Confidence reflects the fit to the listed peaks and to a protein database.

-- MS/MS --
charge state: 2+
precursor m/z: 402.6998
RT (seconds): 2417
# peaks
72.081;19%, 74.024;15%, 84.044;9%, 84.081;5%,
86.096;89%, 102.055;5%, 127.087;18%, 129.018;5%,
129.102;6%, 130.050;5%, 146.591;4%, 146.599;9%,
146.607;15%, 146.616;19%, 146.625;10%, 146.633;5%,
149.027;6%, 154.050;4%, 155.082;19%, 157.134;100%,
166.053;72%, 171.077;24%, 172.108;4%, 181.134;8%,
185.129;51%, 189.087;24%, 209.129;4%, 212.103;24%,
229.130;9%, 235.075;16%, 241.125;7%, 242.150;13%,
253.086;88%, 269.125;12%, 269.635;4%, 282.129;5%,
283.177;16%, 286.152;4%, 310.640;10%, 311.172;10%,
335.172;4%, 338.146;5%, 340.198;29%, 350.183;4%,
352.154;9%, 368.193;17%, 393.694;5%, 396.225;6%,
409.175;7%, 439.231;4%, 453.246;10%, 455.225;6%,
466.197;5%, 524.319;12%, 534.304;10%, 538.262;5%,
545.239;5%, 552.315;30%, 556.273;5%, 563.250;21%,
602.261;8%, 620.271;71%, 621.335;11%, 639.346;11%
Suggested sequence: ALGPGGVSM[Oxidation] (prob. 0.99)
Modified residues: oxidation on M9; Formula: C33H57N9O12S; Intensity explained: 73%; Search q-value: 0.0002; Residues whose order the peaks leave open: A1-L2
Fragment ions: 157.134 = a2, 86.096 = Imm-L/I, 253.086 = y2, 166.053 = y1, 620.271 = y7, 185.129 = b2, 552.315 = b7, 189.087 = y2-CH4SO, 212.103 = internal GPG, 563.250 = y6, 155.082 = internal GP, 72.081 = Imm-V, 127.087 = internal GP-CO, 235.075 = y2-H2O, 242.150 = b3, 269.125 = internal GPGG, 524.319 = a7, 639.346 = b8, 621.335 = b8-H2O, 534.304 = b7-H2O, 453.246 = b6, 311.172 = internal PGGV, 352.154 = y3, 602.261 = y7-H2O, 409.175 = y4, 396.225 = b5, 545.239 = y6-H2O, 556.273 = y7-CH4SO, 102.055 = y1-CH4SO, 466.197 = y5, 393.694 = p-H2O^2

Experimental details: Sample species: Homo sapiens. The sample: run type: fraction series; strain: SK-N-MC expressing HLA-A*02:01; material: cells; health: Ewing sarcoma; treatment: interferon gamma; dose: 100 IU/mL; time: 24 h; extract: HLA class I peptides (bb7.2 immunoprecipitation); fraction: 5. Protease digestion: not performed. Data were collected with HCD fragmentation on Orbitrap Fusion.